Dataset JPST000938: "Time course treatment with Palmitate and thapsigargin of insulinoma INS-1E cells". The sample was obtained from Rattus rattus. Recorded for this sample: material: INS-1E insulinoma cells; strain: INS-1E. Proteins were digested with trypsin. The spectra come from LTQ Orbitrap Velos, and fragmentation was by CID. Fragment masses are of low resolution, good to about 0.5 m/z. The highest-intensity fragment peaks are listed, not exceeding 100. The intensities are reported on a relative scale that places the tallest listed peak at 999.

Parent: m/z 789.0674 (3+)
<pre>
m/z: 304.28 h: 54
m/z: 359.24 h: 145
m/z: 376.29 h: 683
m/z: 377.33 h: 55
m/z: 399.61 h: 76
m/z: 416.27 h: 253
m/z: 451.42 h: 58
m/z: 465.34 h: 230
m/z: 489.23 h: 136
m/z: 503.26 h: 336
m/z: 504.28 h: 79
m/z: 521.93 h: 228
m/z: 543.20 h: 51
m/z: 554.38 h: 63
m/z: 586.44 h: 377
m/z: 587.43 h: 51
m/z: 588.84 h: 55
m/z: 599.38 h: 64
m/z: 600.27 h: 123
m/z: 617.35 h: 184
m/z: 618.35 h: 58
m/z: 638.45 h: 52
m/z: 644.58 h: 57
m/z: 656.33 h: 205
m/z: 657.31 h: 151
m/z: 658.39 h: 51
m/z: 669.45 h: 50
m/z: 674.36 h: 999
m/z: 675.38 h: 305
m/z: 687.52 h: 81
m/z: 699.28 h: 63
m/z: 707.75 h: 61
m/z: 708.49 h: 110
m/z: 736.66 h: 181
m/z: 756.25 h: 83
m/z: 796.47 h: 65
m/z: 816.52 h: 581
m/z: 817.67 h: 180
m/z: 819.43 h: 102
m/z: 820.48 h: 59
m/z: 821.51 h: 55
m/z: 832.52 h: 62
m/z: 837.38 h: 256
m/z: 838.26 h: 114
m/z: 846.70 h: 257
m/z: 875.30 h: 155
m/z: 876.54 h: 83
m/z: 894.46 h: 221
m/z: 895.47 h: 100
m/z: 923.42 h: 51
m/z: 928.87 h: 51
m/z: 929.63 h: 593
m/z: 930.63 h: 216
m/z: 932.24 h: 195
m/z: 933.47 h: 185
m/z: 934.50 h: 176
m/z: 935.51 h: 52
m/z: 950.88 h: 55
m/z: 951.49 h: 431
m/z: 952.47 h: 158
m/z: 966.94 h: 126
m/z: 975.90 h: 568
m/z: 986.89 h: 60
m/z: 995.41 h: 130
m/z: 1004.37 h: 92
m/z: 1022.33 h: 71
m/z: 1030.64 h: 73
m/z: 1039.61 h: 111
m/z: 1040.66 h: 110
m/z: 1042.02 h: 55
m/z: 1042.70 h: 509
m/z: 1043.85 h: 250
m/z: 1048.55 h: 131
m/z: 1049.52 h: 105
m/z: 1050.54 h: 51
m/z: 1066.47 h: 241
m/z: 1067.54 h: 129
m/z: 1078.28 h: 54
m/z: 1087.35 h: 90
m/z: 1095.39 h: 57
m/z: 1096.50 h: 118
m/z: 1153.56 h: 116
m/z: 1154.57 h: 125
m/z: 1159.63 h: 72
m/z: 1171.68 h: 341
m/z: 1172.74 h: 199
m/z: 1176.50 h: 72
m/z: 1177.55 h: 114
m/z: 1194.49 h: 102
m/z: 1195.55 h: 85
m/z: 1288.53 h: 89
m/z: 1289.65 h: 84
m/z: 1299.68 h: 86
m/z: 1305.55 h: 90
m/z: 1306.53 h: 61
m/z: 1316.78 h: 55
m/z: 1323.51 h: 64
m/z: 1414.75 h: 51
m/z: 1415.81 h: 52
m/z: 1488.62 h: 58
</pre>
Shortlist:
1. (+304.21)-APITELLEQN(+0.98)GGYGNSGPSR	almost certain, 99%
Mods: an iTRAQ 8-plex tag on the N-terminus and deamidation on N10
Formula: C94[13C]7H161N28[15N]O36
Mass error: -2.6 ppm
Bond coverage: 16 of 19
Precursor neutral mass: 2364.180 Da
Residues whose order the peaks leave open: P2-I3, P18-R20
Peak annotations: y3 at 359.24; y4 at 416.27; y5 at 503.26; y6 at 617.35; y7 at 674.36; y8 at 837.38; y9 at 894.46; y10 at 951.49; y11 at 1066.47; y12 at 1194.49; y13 at 1323.51; b1 at 376.29; b3 at 586.44; b4 at 687.52; b5 at 816.52; b6 at 929.63; b7 at 1042.70; b8 at 1171.68; b9 at 1299.68; b10 at 1414.75; b11 2+ at 736.66; b13 2+ at 846.70; b14 2+ at 875.30; b15 2+ at 932.24; b16 2+ at 975.90; b17 2+ at 1004.37; y6-H2O at 599.38; y6-NH3 at 600.27; y7-H2O at 656.33; y8-H2O at 819.43; y12-H2O at 1176.50; y12-NH3 at 1177.55; y12-H2O 2+ at 588.84; y13-H2O at 1305.55; b4-H2O at 669.45; b1 13C at 377.33; y5 13C at 504.28; b3 13C at 587.43; y6 13C at 618.35; y7 13C at 675.38; b5 13C at 817.67; y8 13C at 838.26; y9 13C at 895.47; b6 13C at 930.63; y10 13C at 952.47; b7 13C at 1043.85; y11 13C at 1067.54; b8 13C at 1172.74; y12 13C at 1195.55; b10 13C at 1415.81